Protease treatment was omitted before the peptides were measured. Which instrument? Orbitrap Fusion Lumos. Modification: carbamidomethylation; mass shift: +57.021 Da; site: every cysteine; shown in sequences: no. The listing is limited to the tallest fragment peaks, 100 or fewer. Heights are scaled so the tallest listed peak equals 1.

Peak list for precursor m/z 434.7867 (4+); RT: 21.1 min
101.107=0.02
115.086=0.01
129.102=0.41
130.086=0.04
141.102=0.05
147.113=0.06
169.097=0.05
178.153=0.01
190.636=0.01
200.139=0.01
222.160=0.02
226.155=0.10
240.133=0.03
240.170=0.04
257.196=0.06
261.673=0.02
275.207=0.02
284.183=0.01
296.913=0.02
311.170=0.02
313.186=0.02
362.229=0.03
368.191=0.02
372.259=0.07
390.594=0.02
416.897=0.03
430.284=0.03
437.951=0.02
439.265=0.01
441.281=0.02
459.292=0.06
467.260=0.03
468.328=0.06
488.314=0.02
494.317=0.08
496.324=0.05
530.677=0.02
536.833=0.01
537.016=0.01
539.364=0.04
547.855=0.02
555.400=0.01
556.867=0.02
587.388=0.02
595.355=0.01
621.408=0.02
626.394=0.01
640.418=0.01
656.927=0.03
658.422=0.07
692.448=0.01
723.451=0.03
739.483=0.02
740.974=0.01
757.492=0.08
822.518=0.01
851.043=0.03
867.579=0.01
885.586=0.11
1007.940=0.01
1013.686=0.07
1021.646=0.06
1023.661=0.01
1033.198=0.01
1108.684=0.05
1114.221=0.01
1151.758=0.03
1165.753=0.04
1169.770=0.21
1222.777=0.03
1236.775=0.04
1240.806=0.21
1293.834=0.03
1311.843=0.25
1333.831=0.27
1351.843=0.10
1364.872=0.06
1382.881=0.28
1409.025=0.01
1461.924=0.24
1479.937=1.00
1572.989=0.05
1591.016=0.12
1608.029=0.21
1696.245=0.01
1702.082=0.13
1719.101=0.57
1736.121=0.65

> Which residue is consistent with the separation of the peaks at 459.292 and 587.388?
With a residue mass of 128.095, lysine (K) matches the gap of 128.096.

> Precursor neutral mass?
Subtract 1.00728 from the m/z and multiply the result by 4: 1735.118 Da.

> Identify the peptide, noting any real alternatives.
KKPAAAGVKKVAKSPKK
Certainty: 99%

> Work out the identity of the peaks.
{"a1": 101.107, "b2++": 129.102, "y1-NH3": 130.086, "int PA-CO": 141.102, "y1": 147.113, "int PA": 169.097, "int AK": 200.139, "int KP": 226.155, "int PAA": 240.133, "b2-NH3": 240.170, "b2": 257.196, "y2": 275.207, "b6++": 284.183, "int PAAA": 311.170, "int KSP": 313.186, "b8++": 362.229, "int PAAAG": 368.191, "y3": 372.259, "y11+++": 390.594, "precursor-H2O++++": 430.284, "y13+++": 437.951, "y4-H2O": 441.281, "y4": 459.292, "int PAAAGV": 467.260, "a5": 468.328, "b5": 496.324, "b16+++": 530.677, "y5": 587.388, "y6-H2O": 640.418, "y6": 658.422, "b8": 723.451, "y7-H2O": 739.483, "y7": 757.492, "y8-H2O": 867.579, "y8": 885.586, "y9": 1013.686, "y11-H2O": 1151.758, "y11": 1169.770, "y12": 1240.806, "y13-H2O": 1293.834, "y13": 1311.843, "b14": 1364.872, "y14": 1382.881, "b15": 1461.924, "y15": 1479.937, "b16-NH3": 1572.989, "y16-NH3": 1591.016, "y16": 1608.029, "precursor": 1736.121}

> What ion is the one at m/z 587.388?
That's y5 at m/z 587.388, in other words the last 5 residues (KSPKK), charge 1+.

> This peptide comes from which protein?
Histone H1.5 (H1-5, P16401), residues 160 to 176.

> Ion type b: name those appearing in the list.
b2, b5, b6, b8, b14, b15 and b16.

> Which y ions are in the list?
y1, y2, y3, y4, y5, y6, y7, y8, y9, y11, y12, y13, y14, y15 and y16.